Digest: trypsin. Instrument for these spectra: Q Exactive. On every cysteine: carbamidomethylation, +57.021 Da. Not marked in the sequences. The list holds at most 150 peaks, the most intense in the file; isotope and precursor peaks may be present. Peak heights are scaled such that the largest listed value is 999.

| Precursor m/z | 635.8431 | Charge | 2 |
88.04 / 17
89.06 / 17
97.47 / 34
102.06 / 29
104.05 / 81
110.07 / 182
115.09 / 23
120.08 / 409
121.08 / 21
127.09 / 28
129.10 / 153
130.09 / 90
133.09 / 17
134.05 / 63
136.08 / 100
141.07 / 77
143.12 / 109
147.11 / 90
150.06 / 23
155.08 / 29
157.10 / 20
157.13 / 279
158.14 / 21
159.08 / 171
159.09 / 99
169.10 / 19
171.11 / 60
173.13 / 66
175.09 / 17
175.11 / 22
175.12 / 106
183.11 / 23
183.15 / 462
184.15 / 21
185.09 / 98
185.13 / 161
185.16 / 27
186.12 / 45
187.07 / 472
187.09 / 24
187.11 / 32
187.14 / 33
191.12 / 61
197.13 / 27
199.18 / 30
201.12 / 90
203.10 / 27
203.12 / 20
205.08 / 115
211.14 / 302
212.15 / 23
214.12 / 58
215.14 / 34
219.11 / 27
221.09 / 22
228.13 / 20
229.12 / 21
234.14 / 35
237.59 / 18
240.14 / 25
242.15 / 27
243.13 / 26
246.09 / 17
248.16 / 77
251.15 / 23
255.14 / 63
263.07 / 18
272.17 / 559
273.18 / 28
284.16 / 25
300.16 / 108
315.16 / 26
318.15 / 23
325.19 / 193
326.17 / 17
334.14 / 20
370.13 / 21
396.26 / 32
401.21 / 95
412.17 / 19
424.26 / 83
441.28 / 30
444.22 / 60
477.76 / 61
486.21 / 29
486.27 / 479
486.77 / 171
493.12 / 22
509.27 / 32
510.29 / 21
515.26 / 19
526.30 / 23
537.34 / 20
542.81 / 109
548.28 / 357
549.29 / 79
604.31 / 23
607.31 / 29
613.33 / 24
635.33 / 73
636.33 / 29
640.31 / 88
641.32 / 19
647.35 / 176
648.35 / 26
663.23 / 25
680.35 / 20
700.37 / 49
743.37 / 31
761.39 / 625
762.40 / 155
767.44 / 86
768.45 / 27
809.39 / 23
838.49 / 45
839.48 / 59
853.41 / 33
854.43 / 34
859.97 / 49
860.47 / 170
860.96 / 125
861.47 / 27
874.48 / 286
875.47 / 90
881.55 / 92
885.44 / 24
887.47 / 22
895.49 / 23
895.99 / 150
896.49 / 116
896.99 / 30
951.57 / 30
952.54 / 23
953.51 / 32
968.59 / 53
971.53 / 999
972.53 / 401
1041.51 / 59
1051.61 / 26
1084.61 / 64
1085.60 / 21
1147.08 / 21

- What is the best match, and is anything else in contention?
  GELPLNVFEPR, probability 0.99

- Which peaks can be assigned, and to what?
  971.53 -> y(8), 761.39 -> y(6), 272.17 -> y(2), 486.27 -> y(8)^2, 187.07 -> b(2), 183.15 -> internal LP-CO, 120.08 -> immonium F, 972.53 -> y(8) 13C, 548.28 -> y(4), 211.14 -> internal LP, 874.48 -> y(7), 325.19 -> internal PLN, 647.35 -> y(5), 159.08 -> a(2), 486.77 -> y(8)^2 13C, 762.40 -> y(6) 13C, 542.81 -> y(9)^2, 300.16 -> b(3), 175.12 -> y(1), 401.21 -> y(3), 875.47 -> y(7) 13C, 424.26 -> internal PLNV, 549.29 -> y(4) 13C, 1084.61 -> y(9), 255.14 -> y(2)-NH3, 477.76 -> y(8)-NH3^2, 214.12 -> internal NV, 700.37 -> internal PLNVFE, 186.12 -> internal NV-CO, 215.14 -> internal EL-CO, 953.51 -> y(8)-H2O, 607.31 -> b(6)-NH3, 102.06 -> immonium E, 273.18 -> y(2) 13C, 648.35 -> y(5) 13C, 243.13 -> internal EL, 212.15 -> internal LP 13C, 184.15 -> internal LP-CO 13C, 121.08 -> immonium F 13C, 510.29 -> b(5), 228.13 -> internal LN

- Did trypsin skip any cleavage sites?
  None present.

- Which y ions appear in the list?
  y1, y2, y3, y4, y5, y6, y7, y8 and y9.

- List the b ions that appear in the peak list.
  b2, b3 and b5.